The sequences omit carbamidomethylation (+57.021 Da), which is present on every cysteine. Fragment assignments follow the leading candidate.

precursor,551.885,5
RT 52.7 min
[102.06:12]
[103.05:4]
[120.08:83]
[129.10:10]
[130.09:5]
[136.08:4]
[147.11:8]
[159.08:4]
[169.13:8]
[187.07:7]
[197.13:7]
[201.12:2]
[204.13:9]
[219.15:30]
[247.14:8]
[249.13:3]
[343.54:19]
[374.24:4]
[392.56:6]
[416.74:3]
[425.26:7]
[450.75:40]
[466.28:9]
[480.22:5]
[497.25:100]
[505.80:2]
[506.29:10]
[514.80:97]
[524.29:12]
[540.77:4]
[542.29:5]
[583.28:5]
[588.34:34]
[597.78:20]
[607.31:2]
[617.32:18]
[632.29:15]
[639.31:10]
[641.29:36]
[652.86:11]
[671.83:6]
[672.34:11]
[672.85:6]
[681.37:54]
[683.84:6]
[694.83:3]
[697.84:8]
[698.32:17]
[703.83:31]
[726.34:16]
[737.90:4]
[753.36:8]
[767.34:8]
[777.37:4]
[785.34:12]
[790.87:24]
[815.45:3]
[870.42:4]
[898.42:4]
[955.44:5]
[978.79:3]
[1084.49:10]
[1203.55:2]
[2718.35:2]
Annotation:
y1 +K 147.11
y7^2 416.74
y8^2 +V 466.28
y9^2 +P 514.80
y9^3 343.54
y10^2 +F 588.34
y10^3 392.56
y11^2 +E 652.86
y12^2 +G 681.37
y13^2 +L 737.90
b5 497.25
b5^2 249.13
b11^2 597.78
b12^2 +S 641.29
b13^2 +L 697.84
b14^2 +G 726.34
b15^2 +E 790.87
y1-H2O 129.10
y1-NH3 130.09
y7-NH3 815.45
y9-H2O^2 505.80
y9-NH3^2 506.29
y12-NH3^2 672.85
b5-NH3 480.22
b12-H2O^2 632.29
int. GE-CO 159.08
int. PV-CO 169.13
int. GE 187.07
int. PV 197.13
int. SL 201.12
int. PRVDD 583.28
immonium E 102.06
immonium F 120.08
Hits:
  RGAPDPRVDDDSLGEFPVTNSRARK (prob. 90%)
Molecular formula: C115H187N39O40
Calculated mass: 2754.3798 Da
From protein: Zinc finger protein ubi-d4 (DPF2, Q92785)
Species: Homo sapiens
Precursor neutral mass: 2754.389 Da
Order not fixed by the main ion series: R1-D5, P6-D11, T19-R24

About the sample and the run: The sample was sourced from Homo sapiens. Sample conditions: method: Q Exactive, LC-MS/MS. The protease used was trypsin. Fragmentation technique: HCD.